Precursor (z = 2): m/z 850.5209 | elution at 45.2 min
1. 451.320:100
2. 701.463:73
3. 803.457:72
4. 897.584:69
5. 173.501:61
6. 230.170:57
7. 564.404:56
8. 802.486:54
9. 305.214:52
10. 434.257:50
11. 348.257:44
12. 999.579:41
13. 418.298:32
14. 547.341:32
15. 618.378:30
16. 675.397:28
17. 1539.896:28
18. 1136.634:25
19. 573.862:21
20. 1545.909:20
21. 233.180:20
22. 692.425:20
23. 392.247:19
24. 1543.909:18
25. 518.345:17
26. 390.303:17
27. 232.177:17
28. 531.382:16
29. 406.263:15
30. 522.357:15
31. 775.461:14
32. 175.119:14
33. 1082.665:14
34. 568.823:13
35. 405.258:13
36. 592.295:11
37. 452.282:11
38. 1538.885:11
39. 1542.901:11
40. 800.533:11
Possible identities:
#1 [+304.2071]-ELAGQPVHLK[+304.2071] (confidence 99%)
Chemical formula: C65[13C]14H132N16[15N]4O20 | Calculated mass: 1699.0278 Da | Precursor error: -0.3 ppm | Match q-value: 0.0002 | Species: Rattus norvegicus | Measured neutral mass: 1699.027 Da
Ion assignments:
1. 451.320:100 [y1]
2. 701.463:73 [y3]
3. 803.457:72 [b5]
4. 897.584:69 [y5]
5. 173.501:61 [none]
6. 230.170:57 [none]
7. 564.404:56 [y2]
8. 802.486:54 [none]
9. 305.214:52 [intact tag]
10. 434.257:50 [b1]
11. 348.257:44 [none]
12. 999.579:41 [b7]
13. 418.298:32 [none]
14. 547.341:32 [b2]
15. 618.378:30 [b3]
16. 675.397:28 [b4]
17. 1539.896:28 [none]
18. 1136.634:25 [b8]
19. 573.862:21 [none]
20. 1545.909:20 [none]
21. 233.180:20 [none]
22. 692.425:20 [none]
23. 392.247:19 [none]
24. 1543.909:18 [none]
25. 518.345:17 [none]
26. 390.303:17 [none]
27. 232.177:17 [none]
28. 531.382:16 [none]
29. 406.263:15 [a1]
30. 522.357:15 [none]
31. 775.461:14 [a5]
32. 175.119:14 [none]
33. 1082.665:14 [y7]
34. 568.823:13 [b8²⁺]
35. 405.258:13 [none]
36. 592.295:11 [none]
37. 452.282:11 [none]
38. 1538.885:11 [none]
39. 1542.901:11 [none]
40. 800.533:11 [y4]

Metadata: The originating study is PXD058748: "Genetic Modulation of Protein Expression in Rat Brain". The sample material stems from Rattus norvegicus. Sample conditions: material: whole brain. The peptides result from digestion with trypsin. MS/MS on Orbitrap Fusion, fragmentation by HCD.